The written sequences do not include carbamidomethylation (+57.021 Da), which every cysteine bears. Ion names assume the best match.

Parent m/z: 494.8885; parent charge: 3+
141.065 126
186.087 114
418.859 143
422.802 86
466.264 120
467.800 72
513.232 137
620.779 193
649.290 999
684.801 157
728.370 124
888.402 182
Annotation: y7 (728.370), y8 +C (888.402), y9(2+) +H (513.232), y12(2+) +GGT (620.779), y13(2+) +G (649.290), y14(2+) +A (684.801), b3 +GGA (186.087)
Proposed sequence: GGAGGGTHCSSPQGPR
How sure: 0.90
Other possibilities: -
PTMs: only the fixed ones
Monoisotopic mass: 1481.6430 Da
Intensity explained: 78%
Backbone bonds with an ion: 6 of 15
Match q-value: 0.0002
Neutral mass: 1481.644 Da

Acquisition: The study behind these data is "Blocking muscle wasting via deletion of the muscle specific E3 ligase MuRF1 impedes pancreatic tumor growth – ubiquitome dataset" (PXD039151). Sample species: Mus musculus. Sample details: material: tibialis anterior muscle (pooled); extract: diGly (K-ε-GG) ubiquitin remnant peptide enrichment. Proteins were proteolysed with trypsin. Measured on Orbitrap Fusion Lumos (HCD).